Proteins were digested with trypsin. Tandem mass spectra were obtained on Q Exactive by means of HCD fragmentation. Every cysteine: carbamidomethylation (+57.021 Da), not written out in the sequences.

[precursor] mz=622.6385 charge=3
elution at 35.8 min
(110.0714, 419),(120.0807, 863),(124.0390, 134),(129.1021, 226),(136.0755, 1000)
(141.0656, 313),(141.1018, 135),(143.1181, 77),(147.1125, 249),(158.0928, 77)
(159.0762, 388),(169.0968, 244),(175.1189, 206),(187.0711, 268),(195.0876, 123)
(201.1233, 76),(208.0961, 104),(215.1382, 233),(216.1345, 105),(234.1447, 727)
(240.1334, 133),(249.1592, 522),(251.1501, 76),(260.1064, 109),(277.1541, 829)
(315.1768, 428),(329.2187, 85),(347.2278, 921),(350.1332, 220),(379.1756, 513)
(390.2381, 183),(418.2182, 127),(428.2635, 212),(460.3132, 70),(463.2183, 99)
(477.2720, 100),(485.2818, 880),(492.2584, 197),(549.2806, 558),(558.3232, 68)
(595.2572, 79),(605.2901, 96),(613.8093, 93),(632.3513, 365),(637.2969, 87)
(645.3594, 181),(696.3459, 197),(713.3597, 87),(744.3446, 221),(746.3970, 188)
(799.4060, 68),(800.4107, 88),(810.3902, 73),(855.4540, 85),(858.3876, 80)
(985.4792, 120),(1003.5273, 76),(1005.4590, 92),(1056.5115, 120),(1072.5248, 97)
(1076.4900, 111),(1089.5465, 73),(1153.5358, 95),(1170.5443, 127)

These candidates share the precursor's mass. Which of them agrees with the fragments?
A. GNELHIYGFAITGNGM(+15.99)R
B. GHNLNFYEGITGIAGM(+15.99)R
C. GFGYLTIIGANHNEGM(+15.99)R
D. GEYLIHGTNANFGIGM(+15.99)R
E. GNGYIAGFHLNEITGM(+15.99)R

D, i.e. GEYLIHGTNANFGIGM(+15.99)R. The matched b and y ions number 2 for A, 3 for B, 2 for C, 14 for D and 3 for E.

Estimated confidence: almost certain
Interpreted peaks: imm Y (136.0755); y5-CH4SO (485.2818); imm F (120.0807); y5 (549.2806); y3 (379.1756); y3-CH4SO (315.1768); imm H (110.0714); a2 (159.0762); y6-CH4SO (632.3513); b2 (187.0711); b3 (350.1332); y4-CH4SO (428.2635); y1 (175.1189); y6 (696.3459); y4 (492.2584); y7-CH4SO (746.3970); int. YLI (390.2381); b11 (1170.5443); b10 (1056.5115); b9 (985.4792); b4 (463.2183); y11 (1153.5358); y12-NH3++ (637.2969); b6 (713.3597); y1-NH3 (158.0928); y11-CH4SO (1089.5465); y7 (810.3902)